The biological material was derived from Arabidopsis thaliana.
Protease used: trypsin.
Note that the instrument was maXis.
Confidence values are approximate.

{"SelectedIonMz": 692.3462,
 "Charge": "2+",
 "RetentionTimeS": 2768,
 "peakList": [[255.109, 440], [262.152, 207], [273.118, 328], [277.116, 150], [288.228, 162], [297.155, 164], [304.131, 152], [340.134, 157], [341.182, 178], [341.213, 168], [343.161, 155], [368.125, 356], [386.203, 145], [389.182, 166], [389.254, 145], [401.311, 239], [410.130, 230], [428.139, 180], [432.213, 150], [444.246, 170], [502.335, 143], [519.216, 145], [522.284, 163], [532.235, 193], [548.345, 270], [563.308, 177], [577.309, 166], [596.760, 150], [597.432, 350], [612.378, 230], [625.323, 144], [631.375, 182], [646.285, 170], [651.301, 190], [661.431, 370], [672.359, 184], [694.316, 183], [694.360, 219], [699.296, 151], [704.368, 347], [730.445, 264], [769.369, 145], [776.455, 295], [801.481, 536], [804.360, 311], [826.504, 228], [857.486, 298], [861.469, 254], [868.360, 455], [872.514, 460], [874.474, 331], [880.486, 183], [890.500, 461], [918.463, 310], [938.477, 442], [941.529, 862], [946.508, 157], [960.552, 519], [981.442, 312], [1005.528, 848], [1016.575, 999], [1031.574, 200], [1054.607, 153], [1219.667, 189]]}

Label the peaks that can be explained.
y3 +LTR (389.25); y4 +L (502.34); y5 +E (631.38); y6 +V (730.45); y7 +A (801.48); y8 +A (872.51); y10 +GS (1016.58); b3 +M[+15.9949]GY (368.13); y9-H2O (941.53); b3-CH4SO (304.13); b6-CH4SO (519.22); a3 (340.13)

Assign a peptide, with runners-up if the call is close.
M[+15.9949]GYGSAAVELLTR [high]

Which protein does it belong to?
RNA cytidine acetyltransferase 1 (At1g10490, Q9XIK4), residues 628 to 640; number of other genes with the same peptide: 6.

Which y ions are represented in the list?
y3, y4, y5, y6, y7, y8 and y10.